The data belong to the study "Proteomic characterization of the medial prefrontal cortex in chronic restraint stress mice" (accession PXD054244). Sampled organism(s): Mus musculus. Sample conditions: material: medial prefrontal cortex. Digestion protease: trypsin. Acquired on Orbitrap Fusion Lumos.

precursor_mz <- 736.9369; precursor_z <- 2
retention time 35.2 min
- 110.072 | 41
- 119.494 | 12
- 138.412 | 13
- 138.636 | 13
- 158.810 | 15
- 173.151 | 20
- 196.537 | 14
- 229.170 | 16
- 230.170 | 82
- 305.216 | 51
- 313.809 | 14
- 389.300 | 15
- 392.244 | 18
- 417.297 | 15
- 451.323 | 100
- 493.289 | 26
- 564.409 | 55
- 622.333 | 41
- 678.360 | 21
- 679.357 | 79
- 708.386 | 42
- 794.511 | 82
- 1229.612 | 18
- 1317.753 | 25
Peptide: (tmtpro)-STADPFVK(tmtpro) (90%)
Molecular formula: C55[13C]14H111N11[15N]4O19; Monoisotopic mass: 1471.8532 Da; Precursor error: +4.1 ppm; Backbone bonds with an ion: 4 of 7; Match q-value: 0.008; Protein's organism: Mus musculus; Order not fixed by the main ion series: A3-D4, P5-V7
Peaks accounted for: y1 (451.323) | y4 (794.511) | b1 (392.244) | b2 (493.289) | b4 (679.357) | cleaved tag (305.216)